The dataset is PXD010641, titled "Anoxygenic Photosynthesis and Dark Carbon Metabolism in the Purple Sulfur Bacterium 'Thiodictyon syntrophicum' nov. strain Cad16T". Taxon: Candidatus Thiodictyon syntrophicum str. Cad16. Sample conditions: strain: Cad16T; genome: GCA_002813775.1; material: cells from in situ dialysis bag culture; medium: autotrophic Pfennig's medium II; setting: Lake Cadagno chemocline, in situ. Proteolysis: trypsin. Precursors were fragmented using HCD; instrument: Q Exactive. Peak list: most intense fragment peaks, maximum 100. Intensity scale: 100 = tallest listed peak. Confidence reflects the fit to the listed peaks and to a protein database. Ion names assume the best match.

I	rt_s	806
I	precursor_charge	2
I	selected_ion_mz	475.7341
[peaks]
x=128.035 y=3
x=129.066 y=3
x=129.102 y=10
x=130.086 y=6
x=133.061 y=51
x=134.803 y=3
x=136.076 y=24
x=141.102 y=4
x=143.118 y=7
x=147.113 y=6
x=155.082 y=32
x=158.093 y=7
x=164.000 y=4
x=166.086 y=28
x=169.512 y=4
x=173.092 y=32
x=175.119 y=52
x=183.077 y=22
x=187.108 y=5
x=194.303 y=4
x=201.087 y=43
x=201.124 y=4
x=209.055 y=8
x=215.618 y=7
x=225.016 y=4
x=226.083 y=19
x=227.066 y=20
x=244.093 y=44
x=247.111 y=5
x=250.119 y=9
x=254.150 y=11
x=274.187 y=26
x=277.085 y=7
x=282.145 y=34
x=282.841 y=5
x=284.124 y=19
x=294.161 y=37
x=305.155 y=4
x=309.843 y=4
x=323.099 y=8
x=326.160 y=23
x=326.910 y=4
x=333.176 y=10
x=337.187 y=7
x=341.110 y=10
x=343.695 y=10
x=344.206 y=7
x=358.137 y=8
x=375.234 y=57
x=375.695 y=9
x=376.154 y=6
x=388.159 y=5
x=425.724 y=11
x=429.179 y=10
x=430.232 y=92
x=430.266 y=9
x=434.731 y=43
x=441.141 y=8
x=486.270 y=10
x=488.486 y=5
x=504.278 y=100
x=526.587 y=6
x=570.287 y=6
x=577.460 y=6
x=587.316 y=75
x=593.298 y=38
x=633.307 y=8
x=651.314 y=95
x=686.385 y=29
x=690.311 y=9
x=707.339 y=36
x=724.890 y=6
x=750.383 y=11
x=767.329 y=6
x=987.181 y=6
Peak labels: 158.09 y1-NH3, 173.09 a2, 175.12 y1, 183.08 b2-H2O, 201.09 b2, 274.19 y2, 282.15 b3-H2O, 294.16 y5-CH4SO 2+, 326.16 y5 2+, 343.70 y6-CH4SO 2+, 375.23 y3, 375.70 y6 2+, 376.15 internal VM(+15.99)E, 429.18 b4-H2O, 486.27 y4-H2O, 504.28 y4, 587.32 y5-CH4SO, 633.31 y5-H2O, 651.31 y5, 686.39 y6-CH4SO, 750.38 y6
Hits:
1. EAVM(+15.99)ETVR	0.99
PTMs: oxidation on M4; Formula: C38H67N11O15S; Calculated monoisotopic mass: 949.4539 Da; Precursor mass error: -0.2 ppm; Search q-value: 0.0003; Measured neutral mass: 949.454 Da; Order not shown by the fragments: E1-A2